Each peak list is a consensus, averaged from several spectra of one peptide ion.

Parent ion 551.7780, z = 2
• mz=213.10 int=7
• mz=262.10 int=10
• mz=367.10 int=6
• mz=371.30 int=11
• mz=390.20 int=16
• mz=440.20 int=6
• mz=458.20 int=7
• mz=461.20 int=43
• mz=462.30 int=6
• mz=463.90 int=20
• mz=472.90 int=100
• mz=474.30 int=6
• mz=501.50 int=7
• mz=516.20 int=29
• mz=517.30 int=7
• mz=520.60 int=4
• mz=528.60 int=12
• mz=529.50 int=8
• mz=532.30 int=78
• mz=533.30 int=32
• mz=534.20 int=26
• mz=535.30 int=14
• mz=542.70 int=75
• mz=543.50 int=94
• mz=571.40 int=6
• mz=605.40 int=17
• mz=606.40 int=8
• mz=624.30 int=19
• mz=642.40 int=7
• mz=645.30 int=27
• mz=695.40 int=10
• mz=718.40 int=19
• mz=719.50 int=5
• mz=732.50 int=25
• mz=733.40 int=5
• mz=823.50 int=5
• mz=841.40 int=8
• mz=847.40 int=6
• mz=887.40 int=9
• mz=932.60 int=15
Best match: TGPDSLAAQSR - firm
Mods: none | Theoretical neutral mass: 1101.5415 Da | Matched intensity: 64% | Backbone bonds with an ion: 8 of 10 | From protein: CTP-dependent diacylglycerol kinase 1 (ptp4, P87170) | Residues whose order the peaks leave open: T1-G2, S10-R11
Ions assigned: [(472.90, "y9^2"), (532.30, "y5"), (542.70, "prec-18^2"), (461.20, "y4"), (533.30, "y5 13C"), (645.30, "y6"), (732.50, "y7"), (463.90, "y9-18^2"), (624.30, "b7-18"), (390.20, "y3"), (371.30, "b4"), (262.10, "y2"), (695.40, "b8-18"), (841.40, "b9"), (642.40, "b7"), (458.20, "b5"), (571.40, "b6"), (847.40, "y8"), (440.20, "b5-18"), (462.30, "y4 13C"), (823.50, "b9-18"), (733.40, "y7 13C")]

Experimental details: The material is from Schizosaccharomyces pombe. How were the ions fragmented? By CID. The fragment scans are low resolution (about ±0.5 m/z).